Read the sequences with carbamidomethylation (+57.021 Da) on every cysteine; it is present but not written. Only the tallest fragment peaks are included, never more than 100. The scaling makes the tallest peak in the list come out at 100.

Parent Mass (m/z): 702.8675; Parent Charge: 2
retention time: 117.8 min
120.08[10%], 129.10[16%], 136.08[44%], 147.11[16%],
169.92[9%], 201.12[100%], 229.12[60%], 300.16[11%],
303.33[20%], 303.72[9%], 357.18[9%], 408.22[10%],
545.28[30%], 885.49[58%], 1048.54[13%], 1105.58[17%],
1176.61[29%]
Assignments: 147.11 (y1 +K), 408.22 (y3 +NF), 545.28 (y4 +H), 885.49 (y8), 1105.58 (y10 +GY), 1176.61 (y11 +A), 229.12 (b2 +DI), 300.16 (b3 +A), 357.18 (b4 +G), 129.10 (y1-H2O), 201.12 (a2), 120.08 (Imm-F), 136.08 (Imm-Y)
Ranking:
- DIAGYGGLIHNFK | 99%
Elemental formula: C65H97N17O18 | Bonds covered: 7 of 12 | From protein: Methyl-accepting chemotaxis sensory transducer (NAMH_0824, B9L9B9) | Neutral mass: 1403.720 Da

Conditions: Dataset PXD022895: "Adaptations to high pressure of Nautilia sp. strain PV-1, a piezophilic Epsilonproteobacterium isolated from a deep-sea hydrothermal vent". Organism of origin: Nautilia sp. PV-1. Digested with trypsin. Analysis was carried out on Q Exactive HF.